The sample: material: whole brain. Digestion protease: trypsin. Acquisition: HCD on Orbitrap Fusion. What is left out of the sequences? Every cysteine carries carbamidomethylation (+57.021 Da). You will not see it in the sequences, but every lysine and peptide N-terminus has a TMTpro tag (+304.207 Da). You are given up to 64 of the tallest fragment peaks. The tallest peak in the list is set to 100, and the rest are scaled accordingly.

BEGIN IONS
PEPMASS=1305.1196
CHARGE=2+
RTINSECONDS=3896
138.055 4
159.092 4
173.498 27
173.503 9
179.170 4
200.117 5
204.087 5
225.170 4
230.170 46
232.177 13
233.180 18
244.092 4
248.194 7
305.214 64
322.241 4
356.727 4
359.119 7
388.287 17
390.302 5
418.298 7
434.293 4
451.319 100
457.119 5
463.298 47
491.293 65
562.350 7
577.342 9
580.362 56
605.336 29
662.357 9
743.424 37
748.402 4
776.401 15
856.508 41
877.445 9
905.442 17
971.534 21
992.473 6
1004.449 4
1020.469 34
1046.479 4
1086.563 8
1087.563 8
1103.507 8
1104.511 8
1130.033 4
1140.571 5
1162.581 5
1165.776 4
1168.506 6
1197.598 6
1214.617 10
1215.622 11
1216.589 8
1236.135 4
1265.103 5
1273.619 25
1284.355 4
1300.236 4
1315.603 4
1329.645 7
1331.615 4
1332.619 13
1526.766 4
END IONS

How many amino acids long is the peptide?
Residue count: 16.

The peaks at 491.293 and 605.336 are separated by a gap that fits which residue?
That is a gap of 114.043, so it matches asparagine (N) (residue mass 114.043).

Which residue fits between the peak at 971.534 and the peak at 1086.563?
gap=115.029; residue=aspartate (D); residue mass=115.027

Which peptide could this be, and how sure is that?
WNGNEDM(+15.99)IDQDDLYEK
Certainty: very strong, 99%
Alternative assignments: nothing close

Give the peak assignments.
| m/z | ion |
|---|---|
| 159.092 | imm. W |
| 244.092 | int. NE |
| 305.214 | tag ion |
| 359.119 | int. NED |
| 434.293 | y1-NH3 |
| 451.319 | y1 |
| 463.298 | a1 |
| 491.293 | b1 |
| 562.350 | y2-H2O |
| 577.342 | a2 |
| 580.362 | y2 |
| 605.336 | b2 |
| 662.357 | b3 |
| 743.424 | y3 |
| 748.402 | a4 |
| 776.401 | b4 |
| 856.508 | y4 |
| 877.445 | a5 |
| 905.442 | b5 |
| 971.534 | y5 |
| 992.473 | a6 |
| 1020.469 | b6 |
| 1086.563 | y6 |
| 1087.563 | y6 13C |
| 1103.507 | b7-CH4SO |
| 1104.511 | b7-CH4SO 13C |
| 1197.598 | y7-NH3 |
| 1214.617 | y7 |
| 1215.622 | y7 13C |
| 1216.589 | b8-CH4SO |
| 1329.645 | y8 |
| 1331.615 | b9-CH4SO |